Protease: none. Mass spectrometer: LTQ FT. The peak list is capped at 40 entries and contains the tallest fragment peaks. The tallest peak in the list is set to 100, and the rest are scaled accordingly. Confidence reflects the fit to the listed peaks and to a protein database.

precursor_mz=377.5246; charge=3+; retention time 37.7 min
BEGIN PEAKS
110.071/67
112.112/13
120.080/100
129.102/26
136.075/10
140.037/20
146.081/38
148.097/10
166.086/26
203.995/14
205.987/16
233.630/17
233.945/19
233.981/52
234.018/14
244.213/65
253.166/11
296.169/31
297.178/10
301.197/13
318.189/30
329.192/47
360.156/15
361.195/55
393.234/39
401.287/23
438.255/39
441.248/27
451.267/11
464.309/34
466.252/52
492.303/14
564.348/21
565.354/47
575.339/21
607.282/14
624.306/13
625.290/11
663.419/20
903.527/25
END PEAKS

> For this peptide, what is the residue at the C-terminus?
Phenylalanine, symbol F.

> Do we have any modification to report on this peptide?
Modifications to report: none.

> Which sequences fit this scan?
RVHVTQEDF
Est. probability: 98%

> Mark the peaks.
110.071 is imm H, 120.080 is b2-NH3²⁺, 166.086 is y1, 297.178 is b5²⁺, 393.234 is b3, 464.309 is a4, 492.303 is b4, 575.339 is b5-H2O
Apparently also in the isolation window: RTAHVILRY, 3+, precursor 376.89. Ions: 329.192 is b3, 451.267 is y3, 466.252 is b4, 564.348 is y4, 663.419 is y5